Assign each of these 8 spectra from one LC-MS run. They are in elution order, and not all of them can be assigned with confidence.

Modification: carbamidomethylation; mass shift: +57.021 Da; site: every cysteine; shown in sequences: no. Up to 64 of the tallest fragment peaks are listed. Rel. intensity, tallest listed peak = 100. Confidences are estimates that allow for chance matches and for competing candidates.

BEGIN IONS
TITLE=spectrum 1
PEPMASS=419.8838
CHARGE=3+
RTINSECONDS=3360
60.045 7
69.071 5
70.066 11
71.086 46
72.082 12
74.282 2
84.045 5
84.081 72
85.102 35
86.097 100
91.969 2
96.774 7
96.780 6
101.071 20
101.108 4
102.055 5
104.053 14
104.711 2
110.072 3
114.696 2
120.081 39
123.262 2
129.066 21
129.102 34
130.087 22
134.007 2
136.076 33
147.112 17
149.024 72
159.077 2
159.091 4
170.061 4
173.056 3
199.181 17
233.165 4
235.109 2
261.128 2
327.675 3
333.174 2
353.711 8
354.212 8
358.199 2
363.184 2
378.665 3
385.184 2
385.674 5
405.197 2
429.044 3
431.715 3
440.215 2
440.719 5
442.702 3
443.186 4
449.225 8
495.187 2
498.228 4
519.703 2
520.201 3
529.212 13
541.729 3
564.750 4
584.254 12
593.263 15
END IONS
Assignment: IIFDDYKESK (prob. 0.45); alternatively none of these (prob. 0.55)
Precursor neutral mass: 1256.630 Da
Annotated peaks:
m/z 60.045: imm S
m/z 84.045: imm E-H2O
m/z 84.081: imm K-NH3
m/z 86.097: imm L/I
m/z 101.108: imm K
m/z 102.055: imm E
m/z 120.081: imm F
m/z 129.102: y1-H2O
m/z 130.087: y1-NH3
m/z 136.076: imm Y
m/z 147.112: y1
m/z 199.181: a2
m/z 327.675: y5(2+)
m/z 363.184: y3
m/z 385.184: y6(2+)
m/z 442.702: y7(2+)

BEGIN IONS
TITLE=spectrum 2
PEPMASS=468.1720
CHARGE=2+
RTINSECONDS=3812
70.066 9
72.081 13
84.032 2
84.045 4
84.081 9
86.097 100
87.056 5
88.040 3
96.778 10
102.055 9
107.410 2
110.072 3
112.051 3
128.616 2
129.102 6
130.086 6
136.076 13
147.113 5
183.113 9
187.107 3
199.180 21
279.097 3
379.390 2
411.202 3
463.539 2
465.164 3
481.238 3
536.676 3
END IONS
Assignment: not identified
Precursor neutral mass: 934.329 Da

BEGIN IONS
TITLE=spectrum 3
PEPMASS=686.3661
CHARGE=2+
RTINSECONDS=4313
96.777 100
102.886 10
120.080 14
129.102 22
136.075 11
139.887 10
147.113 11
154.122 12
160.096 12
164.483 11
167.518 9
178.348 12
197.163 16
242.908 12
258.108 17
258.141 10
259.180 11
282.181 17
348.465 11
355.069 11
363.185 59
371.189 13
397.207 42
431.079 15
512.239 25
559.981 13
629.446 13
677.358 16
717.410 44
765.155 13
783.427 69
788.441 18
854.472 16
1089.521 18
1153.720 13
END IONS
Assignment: QELFAPIGPSGQK (prob. 0.80); alternatively none of these (prob. 0.20)
Precursor neutral mass: 1370.718 Da
Annotated peaks:
m/z 120.080: imm F
m/z 129.102: y1-H2O
m/z 147.113: y1
m/z 258.108: b2
m/z 258.141: y2-NH3
m/z 282.181: int API
m/z 371.189: b3
m/z 677.358: precursor-H2O(2+)
m/z 783.427: y8
m/z 854.472: y9

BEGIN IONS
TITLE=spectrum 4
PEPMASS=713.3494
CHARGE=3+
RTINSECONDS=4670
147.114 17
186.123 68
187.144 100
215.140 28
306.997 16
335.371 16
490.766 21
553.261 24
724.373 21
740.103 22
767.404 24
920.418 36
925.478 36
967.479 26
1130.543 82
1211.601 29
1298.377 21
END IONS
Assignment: GKLADSADHLYEALTYQDK (prob. 0.90)
Taxon: Bacillus subtilis | Precursor neutral mass: 2137.026 Da
Annotated peaks:
m/z 147.114: y1
m/z 186.123: b2
m/z 187.144: int LT-CO
m/z 215.140: int LT
m/z 553.261: y4
m/z 767.404: y6
m/z 920.418: y16(2+)
m/z 967.479: y8
m/z 1130.543: y9

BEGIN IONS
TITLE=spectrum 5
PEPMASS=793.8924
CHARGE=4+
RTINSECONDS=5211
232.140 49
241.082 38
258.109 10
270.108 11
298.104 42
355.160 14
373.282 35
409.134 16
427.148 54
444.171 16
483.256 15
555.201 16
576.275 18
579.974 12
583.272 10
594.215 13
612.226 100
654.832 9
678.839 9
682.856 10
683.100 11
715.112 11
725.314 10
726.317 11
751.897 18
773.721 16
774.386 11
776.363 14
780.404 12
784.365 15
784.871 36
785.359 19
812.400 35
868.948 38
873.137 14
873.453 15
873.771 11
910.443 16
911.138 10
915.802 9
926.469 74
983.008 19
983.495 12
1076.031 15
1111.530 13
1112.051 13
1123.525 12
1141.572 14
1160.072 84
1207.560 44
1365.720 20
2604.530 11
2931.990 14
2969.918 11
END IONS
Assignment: unidentified
Precursor neutral mass: 3171.540 Da

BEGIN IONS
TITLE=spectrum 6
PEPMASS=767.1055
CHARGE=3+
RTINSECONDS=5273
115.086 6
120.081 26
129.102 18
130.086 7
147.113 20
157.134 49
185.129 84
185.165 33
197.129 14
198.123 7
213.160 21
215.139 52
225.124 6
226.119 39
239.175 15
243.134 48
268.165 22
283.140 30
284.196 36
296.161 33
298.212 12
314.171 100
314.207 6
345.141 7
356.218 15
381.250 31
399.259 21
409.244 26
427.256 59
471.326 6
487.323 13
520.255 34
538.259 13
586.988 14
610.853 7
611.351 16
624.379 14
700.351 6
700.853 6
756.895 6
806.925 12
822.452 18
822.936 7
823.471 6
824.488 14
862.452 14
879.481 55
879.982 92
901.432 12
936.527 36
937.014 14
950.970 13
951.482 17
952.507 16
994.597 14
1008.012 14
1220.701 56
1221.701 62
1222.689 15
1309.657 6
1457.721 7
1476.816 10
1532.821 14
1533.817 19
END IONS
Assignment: LEALGVQLAGMPGLNGIPHVGKK (prob. 0.60); alternatively none of these (prob. 0.40)
Precursor neutral mass: 2298.295 Da
Annotated peaks:
m/z 129.102: y1-H2O
m/z 130.086: y1-NH3
m/z 147.113: y1
m/z 215.139: a2
m/z 225.124: b2-H2O
m/z 243.134: b2
m/z 268.165: int PGL
m/z 296.161: b3-H2O
m/z 314.171: b3
m/z 399.259: a4
m/z 409.244: b4-H2O
m/z 427.256: b4
m/z 824.488: b8

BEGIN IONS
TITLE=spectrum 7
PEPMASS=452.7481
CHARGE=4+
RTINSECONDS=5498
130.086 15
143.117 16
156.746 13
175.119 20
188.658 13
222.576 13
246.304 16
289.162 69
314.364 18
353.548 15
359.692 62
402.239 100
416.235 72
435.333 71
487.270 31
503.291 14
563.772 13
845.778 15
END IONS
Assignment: not identified
Precursor neutral mass: 1806.963 Da

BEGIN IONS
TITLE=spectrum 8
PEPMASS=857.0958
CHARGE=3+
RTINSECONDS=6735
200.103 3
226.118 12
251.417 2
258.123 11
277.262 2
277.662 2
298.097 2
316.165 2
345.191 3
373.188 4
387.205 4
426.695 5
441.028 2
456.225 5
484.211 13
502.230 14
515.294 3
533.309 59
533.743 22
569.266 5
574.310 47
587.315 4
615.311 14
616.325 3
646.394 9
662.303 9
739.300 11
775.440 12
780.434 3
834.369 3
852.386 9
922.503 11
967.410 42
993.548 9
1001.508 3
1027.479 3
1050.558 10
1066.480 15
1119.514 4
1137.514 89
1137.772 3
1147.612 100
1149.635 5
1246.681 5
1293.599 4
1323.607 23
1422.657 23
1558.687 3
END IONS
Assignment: HGVDTNDIDVAWVPGAFEIPFAAK (prob. 0.65); alternatively HGVESNDIDVAWVPGAFEIPFAAK (prob. 0.25)
Precursor neutral mass: 2568.266 Da
Annotated peaks (top candidate):
m/z 226.118: int PGA
m/z 258.123: int AW
m/z 316.165: int PFA
m/z 373.188: int PGAF
m/z 387.205: int PFAA
m/z 426.695: b8(2+)
m/z 484.211: b9(2+)
m/z 502.230: int PGAFE
m/z 533.309: y5
m/z 533.743: b10(2+)
m/z 569.266: b11(2+)
m/z 574.310: y11(2+)
m/z 615.311: int PGAFEI
m/z 646.394: y6
m/z 662.303: b12(2+)
m/z 739.300: b7
m/z 775.440: y7
m/z 834.369: b8-H2O
m/z 852.386: b8
m/z 922.503: y8
m/z 967.410: b9
m/z 993.548: y9
m/z 1050.558: y10
m/z 1066.480: b10
m/z 1119.514: b11-H2O
m/z 1137.514: b11
m/z 1147.612: y11
m/z 1246.681: y12
m/z 1323.607: b12
m/z 1422.657: b13

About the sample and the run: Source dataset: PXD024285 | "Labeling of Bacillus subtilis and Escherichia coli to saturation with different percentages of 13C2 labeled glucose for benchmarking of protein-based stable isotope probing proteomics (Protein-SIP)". Species in the dataset: Escherichia coli and Bacillus subtilis subsp. subtilis 6051-HGW. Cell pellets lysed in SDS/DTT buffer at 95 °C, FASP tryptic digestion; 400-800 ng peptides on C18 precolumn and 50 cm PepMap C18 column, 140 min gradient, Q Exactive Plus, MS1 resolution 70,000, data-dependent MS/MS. The sample: strain: ATCC 6051; material: cells; medium: Bacillus minimal medium with glucose; treatment: glucose-2-13C labeling; dose: 0% 13C2 glucose (natural abundance). The digesting enzyme was trypsin. Which instrument and fragmentation? Q Exactive Plus and HCD.